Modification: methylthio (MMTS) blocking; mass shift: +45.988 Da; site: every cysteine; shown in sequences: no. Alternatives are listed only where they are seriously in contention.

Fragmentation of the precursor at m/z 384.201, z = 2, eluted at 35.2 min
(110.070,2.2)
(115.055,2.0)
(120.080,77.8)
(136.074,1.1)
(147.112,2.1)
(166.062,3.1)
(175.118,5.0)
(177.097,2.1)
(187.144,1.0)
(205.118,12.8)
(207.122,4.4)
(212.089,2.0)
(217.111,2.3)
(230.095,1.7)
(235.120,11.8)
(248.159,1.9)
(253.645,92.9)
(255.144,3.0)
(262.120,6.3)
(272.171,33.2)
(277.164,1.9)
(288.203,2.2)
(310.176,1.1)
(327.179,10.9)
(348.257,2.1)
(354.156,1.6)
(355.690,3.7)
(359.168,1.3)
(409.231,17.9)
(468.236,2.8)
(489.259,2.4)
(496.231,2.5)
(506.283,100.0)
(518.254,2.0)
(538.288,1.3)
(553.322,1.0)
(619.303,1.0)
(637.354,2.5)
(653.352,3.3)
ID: GGFPHPR [0.99]
Elemental formula: C35H50N12O8
Bonds covered: 6 of 6
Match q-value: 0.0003
Measured neutral mass: 766.387 Da
Order taken from the database: none
Peak assignments: {"175.12": "y1", "272.17": "y2", "409.23": "y3", "506.28": "y4", "253.65": "y4++", "653.35": "y5", "327.18": "y5++", "355.69": "y6++", "262.12": "b3", "359.17": "b4", "496.23": "b5", "255.14": "y2-NH3", "489.26": "y4-NH3", "468.24": "a5", "207.12": "internal-PH-CO", "235.12": "internal-PH", "110.07": "imm H", "120.08": "imm F"}

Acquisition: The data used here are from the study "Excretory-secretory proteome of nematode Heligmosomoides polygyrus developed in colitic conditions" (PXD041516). The sample derives from Heligmosomoides polygyrus bakeri. Recorded for this sample: material: excretory-secretory products; time: L4 stage (6 days post infection). Protein digestion was performed with trypsin. For these measurements the instrument was LTQ Orbitrap Elite.